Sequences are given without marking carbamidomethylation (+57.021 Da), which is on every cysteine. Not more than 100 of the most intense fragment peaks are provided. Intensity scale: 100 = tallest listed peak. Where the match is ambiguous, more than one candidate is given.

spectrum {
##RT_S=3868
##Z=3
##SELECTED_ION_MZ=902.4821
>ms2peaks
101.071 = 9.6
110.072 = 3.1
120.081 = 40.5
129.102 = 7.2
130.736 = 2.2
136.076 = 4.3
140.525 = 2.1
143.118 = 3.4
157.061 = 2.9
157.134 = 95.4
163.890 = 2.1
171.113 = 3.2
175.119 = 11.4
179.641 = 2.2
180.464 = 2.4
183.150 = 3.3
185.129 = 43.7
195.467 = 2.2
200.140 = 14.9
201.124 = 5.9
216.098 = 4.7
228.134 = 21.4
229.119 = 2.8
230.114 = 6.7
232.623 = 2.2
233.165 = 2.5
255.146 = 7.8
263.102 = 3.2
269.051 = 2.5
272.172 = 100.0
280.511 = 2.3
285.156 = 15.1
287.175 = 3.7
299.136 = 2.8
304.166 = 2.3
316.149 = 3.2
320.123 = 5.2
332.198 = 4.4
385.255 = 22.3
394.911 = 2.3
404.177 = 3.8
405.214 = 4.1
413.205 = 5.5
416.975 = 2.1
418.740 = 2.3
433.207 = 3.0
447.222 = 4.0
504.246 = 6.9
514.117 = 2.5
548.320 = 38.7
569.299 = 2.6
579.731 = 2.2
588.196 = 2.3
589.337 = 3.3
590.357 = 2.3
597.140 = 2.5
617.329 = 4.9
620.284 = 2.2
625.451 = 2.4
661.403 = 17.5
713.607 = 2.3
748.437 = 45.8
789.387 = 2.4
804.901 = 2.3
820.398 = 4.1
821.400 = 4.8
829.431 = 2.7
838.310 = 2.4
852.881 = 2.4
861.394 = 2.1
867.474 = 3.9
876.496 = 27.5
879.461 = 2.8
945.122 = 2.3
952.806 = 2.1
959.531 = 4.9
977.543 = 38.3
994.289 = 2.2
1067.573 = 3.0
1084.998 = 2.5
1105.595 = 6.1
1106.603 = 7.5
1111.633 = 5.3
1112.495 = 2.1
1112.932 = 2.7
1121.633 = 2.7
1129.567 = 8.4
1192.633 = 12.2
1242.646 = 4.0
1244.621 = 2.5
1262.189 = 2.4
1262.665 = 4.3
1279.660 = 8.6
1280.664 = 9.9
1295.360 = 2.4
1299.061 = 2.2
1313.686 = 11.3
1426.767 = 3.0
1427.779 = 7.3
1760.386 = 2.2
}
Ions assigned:
y1	175.119
y2	272.172
y3	385.255
y4	548.320
y5	661.403
y6	748.437
y7	876.496
y8	977.543
y9	1105.595
y10	1192.633
y11	1279.660
b2	185.129
b3	332.198
b4	447.222
b5	504.246
b6	617.329
b10	1111.633
b12	1313.686
b13	1426.767
y2-NH3	255.146
y8-H2O	959.531
y14-NH3++	789.387
a2	157.134
a6	589.337
internal-GI-CO	143.118
internal-GI	171.113
internal-LS	201.124
internal-SQ	216.098
internal-DI	229.119
internal-QT	230.114
internal-FD	263.102
internal-LSD	316.149
internal-FDG	320.123
internal-SSQT	404.177
internal-PLSD	413.205
internal-IFDG	433.207
immonium Q	101.071
immonium F	120.081
immonium Y	136.076
y9 13C	1106.603
y11 13C	1280.664
Candidates:
- AIFDGIQRPLSDISSQTQSIYIPR (prob. 0.99)
Mods: none
Chemical formula: C120H193N33O38
Theoretical neutral mass: 2704.4184 Da
Mass error: +2.2 ppm
Share of listed intensity explained: 75%
Bonds covered: 18 of 23
Protein match: V-type proton ATPase catalytic subunit A (ATP6V1A, P38606)
Protein positions: 97-120
Neutral mass: 2704.424 Da
Order not shown by the fragments: A1-I2, Q7-L10, S11-D12

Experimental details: The sample was taken from Homo sapiens. The sample: clinical group: histologically normal; time: adult; material: B cells; extract: basic reversed-phase peptide fractionation; method: basic reversed-phase fractionation, LTQ Orbitrap Velos; fraction: 17. MS/MS fragmentation: HCD.